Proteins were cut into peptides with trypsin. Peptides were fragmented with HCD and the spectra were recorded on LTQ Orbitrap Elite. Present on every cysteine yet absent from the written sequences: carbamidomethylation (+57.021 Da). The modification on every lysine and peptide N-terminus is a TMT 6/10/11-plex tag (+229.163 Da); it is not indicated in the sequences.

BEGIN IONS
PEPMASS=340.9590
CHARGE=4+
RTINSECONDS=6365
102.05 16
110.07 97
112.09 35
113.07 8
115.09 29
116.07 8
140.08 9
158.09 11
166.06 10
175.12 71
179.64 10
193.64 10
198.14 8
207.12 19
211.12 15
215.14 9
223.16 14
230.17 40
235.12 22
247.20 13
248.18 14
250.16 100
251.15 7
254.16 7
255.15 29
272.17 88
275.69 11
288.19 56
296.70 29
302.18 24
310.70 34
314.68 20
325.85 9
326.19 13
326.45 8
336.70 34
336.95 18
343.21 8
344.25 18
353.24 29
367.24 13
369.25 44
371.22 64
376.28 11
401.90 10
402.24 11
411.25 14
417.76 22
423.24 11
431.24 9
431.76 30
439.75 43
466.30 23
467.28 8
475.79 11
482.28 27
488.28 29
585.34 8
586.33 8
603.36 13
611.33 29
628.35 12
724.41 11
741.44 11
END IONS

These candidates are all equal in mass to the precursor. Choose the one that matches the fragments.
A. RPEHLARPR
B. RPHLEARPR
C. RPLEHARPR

Candidate B.

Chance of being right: 99%
Explained peaks: 175.12 = y1; 272.17 = y2; 250.16 = y4(2+); 628.35 = y5; 314.68 = y5(2+); 741.44 = y6; 371.22 = y6(2+); 439.75 = y7(2+); 488.28 = y8(2+); 325.85 = y8(3+); 193.64 = b1(2+); 310.70 = b3(2+); 367.24 = b4(2+); 431.76 = b5(2+); 467.28 = b6(2+); 158.09 = y1-17; 254.16 = y2-18; 255.15 = y2-17; 411.25 = y3-17; 482.28 = y4-17; 611.33 = y5-17; 724.41 = y6-17; 431.24 = y7-17(2+); 466.30 = b2-17; 603.36 = b3-17; 302.18 = b3-17(2+); 423.24 = b5-17(2+); 585.34 = b8-17(2+); 336.70 = p-17(4+); 207.12 = int(PH-28); 223.16 = int(HL-28); 235.12 = int(PH); 251.15 = int(HL); 102.05 = Imm-E; 110.07 = Imm-H; 112.09 = Imm-R-17; 230.17 = whole tag; 336.95 = p-17(4+) 13C